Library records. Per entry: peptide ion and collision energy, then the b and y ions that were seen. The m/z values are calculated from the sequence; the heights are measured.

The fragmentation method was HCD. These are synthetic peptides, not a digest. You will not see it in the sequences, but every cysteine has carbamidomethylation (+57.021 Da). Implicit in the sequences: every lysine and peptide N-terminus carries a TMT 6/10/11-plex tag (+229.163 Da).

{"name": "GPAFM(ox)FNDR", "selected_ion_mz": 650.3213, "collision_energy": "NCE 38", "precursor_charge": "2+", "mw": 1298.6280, "masses": [175.119,287.192,290.146,384.244,404.189,455.282,551.257,602.350,749.385,1125.524], "heights": [100,35,6,2,4,28,8,38,5,2], "ann": ["y1","b1","y2","b2","y3","b3","y4","b4","b5","b8"]}

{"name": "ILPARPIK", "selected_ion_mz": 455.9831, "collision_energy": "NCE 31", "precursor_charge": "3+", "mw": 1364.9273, "masses": [293.710,343.254,371.760,376.276,390.768,439.295,489.360,495.837,512.347,553.391,586.413,624.428,910.604], "heights": [24,23,3,41,85,2,14,8,29,2,100,19,5], "ann": ["y3^2","b1","y4^2","y1","b5^2","b6^2","y2","b7^2","y7^2","b3","y3","b4","y6"]}

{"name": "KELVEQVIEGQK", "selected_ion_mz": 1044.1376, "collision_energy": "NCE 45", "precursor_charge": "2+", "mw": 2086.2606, "masses": [376.276,504.334,561.356,587.428,593.366,642.900,690.398,716.471,803.482,829.555,856.503,902.551,928.623,1030.609,1057.666,1159.652,1185.724,1258.720,1284.793,1397.877,1500.847,1526.919], "heights": [57,13,58,65,24,2,23,100,13,62,1,13,40,11,50,4,46,2,12,4,1,2], "ann": ["y1","y2","y3","b1","b6^2","b7^2","y4","b2","y5","b3","b11^2","y6","b4","y7","b5","y8","b6","y9","b7","b8","y11","b9"]}

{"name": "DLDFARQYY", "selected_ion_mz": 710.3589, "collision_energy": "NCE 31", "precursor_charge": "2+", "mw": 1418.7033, "masses": [182.081,345.145,345.197,458.281,473.203,474.261,538.290,573.308,619.822,700.341,720.377,791.414,847.410,947.515,962.437,1075.521], "heights": [8,10,29,9,2,40,18,100,28,7,35,26,94,6,11,32], "ann": ["y1","y2","b1","b2","y3","b6^2","b7^2","b3","b8^2","y5","b4","b5","y6","b6","y7","y8"]}

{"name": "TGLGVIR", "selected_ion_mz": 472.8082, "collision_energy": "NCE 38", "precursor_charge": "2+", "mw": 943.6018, "masses": [175.119,288.203,331.218,388.239,444.293,501.323,557.377,558.345,614.398,657.413,770.497], "heights": [100,4,11,9,9,11,4,78,20,78,16], "ann": ["y1","y2","b1","b2","y4","b3","y5","b4","y6","b5","b6"]}

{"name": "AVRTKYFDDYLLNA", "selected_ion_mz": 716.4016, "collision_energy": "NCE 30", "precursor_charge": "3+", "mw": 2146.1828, "masses": [204.098,301.207,317.182,593.329,662.911,720.424,777.938,859.469,916.011,972.553], "heights": [35,2,7,2,2,21,54,65,100,38], "ann": ["y2","b1","y3","y5","b7^2","b8^2","b9^2","b10^2","b11^2","b12^2"]}

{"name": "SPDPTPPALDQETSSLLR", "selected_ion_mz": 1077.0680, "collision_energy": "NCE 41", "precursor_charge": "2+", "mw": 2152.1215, "masses": [175.119,288.203,317.202,401.287,414.255,488.319,529.282,575.351,626.335,665.354,676.399,713.880,727.382,805.441,824.435,933.500,992.525,1048.527,1105.609,1161.611,1232.648,1329.701,1426.754,1624.854], "heights": [20,5,61,4,2,5,100,5,4,3,11,7,16,3,1,30,2,5,1,3,2,5,8,7], "ann": ["y1","y2","b1","y3","b2","y4","b3","y5","b4","y12^2","y6","y13^2","b5","y7","b6","y8","b8","y9","b9","y10","y11","y12","y13","y15"]}

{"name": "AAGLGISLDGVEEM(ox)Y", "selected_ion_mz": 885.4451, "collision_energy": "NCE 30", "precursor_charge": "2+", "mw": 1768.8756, "masses": [182.081,301.207,329.117,372.244,429.266,458.159,542.350,587.202,599.371,712.456,799.488,912.572,1027.599,1084.620,1183.688,1312.731,1441.774], "heights": [12,17,79,18,18,12,46,4,59,100,63,25,62,56,50,28,5], "ann": ["y1","b1","y2","b2","b3","y3","b4","y4","b5","b6","b7","b8","b9","b10","b11","b12","b13"]}